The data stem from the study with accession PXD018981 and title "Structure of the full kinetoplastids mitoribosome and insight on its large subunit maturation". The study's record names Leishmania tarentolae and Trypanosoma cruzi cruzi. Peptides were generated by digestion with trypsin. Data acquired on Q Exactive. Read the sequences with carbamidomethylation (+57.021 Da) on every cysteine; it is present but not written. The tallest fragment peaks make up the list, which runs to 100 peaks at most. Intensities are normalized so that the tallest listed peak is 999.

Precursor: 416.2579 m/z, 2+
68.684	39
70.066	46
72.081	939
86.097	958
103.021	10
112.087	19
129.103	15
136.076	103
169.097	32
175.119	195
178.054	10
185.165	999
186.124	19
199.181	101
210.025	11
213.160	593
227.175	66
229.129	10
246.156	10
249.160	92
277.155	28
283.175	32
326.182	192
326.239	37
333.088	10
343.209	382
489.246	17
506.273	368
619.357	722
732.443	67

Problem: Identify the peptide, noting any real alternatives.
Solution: VLLYPAR, probability 0.99

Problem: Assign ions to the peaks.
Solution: 70.066 [imm P], 72.081 [imm V], 86.097 [imm L/I], 112.087 [imm R-NH3], 136.076 [imm Y], 169.097 [internal PA], 175.119 [y1], 185.165 [a2], 199.181 [internal LL-CO], 213.160 [b2], 227.175 [internal LL], 229.129 [y2-NH3], 246.156 [y2], 249.160 [internal LY-CO], 277.155 [internal LY], 326.182 [y3-NH3], 343.209 [y3], 489.246 [y4-NH3], 506.273 [y4], 619.357 [y5], 732.443 [y6]